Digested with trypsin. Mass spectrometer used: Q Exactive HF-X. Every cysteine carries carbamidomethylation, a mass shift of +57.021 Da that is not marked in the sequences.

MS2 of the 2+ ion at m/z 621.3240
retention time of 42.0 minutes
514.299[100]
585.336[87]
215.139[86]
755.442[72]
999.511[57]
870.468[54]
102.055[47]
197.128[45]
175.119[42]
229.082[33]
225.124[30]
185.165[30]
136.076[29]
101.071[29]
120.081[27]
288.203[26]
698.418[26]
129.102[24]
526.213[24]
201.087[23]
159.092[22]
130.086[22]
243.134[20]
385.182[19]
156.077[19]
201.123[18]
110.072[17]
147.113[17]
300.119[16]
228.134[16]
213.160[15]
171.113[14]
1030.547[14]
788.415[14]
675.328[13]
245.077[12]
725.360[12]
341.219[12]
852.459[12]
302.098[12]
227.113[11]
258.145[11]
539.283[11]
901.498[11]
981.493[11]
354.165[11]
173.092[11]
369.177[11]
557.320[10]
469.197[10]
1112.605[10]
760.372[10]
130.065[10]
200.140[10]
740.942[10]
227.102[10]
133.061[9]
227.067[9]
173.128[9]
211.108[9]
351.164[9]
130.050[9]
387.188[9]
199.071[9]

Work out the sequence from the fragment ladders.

A neutral mass of 1240.633 Da follows from the precursor at m/z 621.3240 with charge 2+.

The y ions, taken from the C-terminus, build up from water plus a proton (19.018):
y1 175.119: +156.101 = R
y2 288.203: +113.084 = L/I
y4 514.299: +226.096 = possibly E + P
y5 585.336: +71.037 = A
y6 698.418: +113.082 = L/I
y7 755.442: +57.024 = G
y8 870.468: +115.026 = D
y9 999.511: +129.043 = E
y10 1112.605: +113.094 = L/I
Taking the last y ion from MH+ leaves 129.04 = E

The steps fix ELEDGLA[226.096 Da]LR, where a mass stands for residues that they leave open. Any L could be I.

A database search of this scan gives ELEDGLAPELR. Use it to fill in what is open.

Gap 226.096 -> PE (226.095)
Total: 1240.630 Da calculated, 1240.633 Da from the precursor.

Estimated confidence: firm
Peak identities:
175.12	y1
288.20	y2
514.30	y4
585.34	y5
698.42	y6
755.44	y7
870.47	y8
999.51	y9
1112.61	y10
243.13	b2
852.46	y8-18
981.49	y9-18
225.12	b2-18
354.17	b3-18
469.20	b4-18
526.21	b5-18
102.06	a1
215.14	a2
171.11	internal GL
227.07	internal ED-18
227.10	internal PE
245.08	internal ED
302.10	internal EDG